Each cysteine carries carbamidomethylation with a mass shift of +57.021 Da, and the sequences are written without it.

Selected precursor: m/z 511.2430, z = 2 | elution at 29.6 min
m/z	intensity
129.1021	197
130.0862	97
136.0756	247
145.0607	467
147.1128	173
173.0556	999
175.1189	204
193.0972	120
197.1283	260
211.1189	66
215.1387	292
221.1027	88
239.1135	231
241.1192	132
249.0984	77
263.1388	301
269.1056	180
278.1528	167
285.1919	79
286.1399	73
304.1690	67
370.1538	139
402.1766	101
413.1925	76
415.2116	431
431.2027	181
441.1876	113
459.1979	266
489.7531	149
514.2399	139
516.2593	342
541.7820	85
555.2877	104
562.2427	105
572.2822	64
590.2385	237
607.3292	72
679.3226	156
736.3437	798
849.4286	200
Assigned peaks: 173.06 -> b1, 736.34 -> y6, 145.06 -> a1, 415.21 -> y3, 516.26 -> y4, 459.20 -> int(GYTH), 136.08 -> immonium Y, 239.11 -> int(TH), 849.43 -> y7, 129.10 -> y1-H2O, 269.11 -> int(HM), 147.11 -> y1, 278.15 -> y2, 679.32 -> y5, 370.15 -> int(THM), 402.18 -> int(YTH), 130.09 -> y1-NH3, 221.10 -> int(TH-H2O), 286.14 -> b2, 211.12 -> int(TH-CO)
Top hit: [+43.0058]-EIGYTHMK [99%]
Monoisotopic mass: 1020.4699 Da; Precursor mass error: +1.5 ppm; Explained intensity: 65%; Backbone bonds with an ion: 7 of 7; From protein: Replication factor C subunit 2 (RFC2, P35250); Residues: 319-326; Organism: Homo sapiens; Neutral mass: 1020.471 Da; Residues the ladder does not order: none

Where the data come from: The biological source of the sample is Homo sapiens. Digestion: trypsin. Tandem mass spectra were obtained by HCD.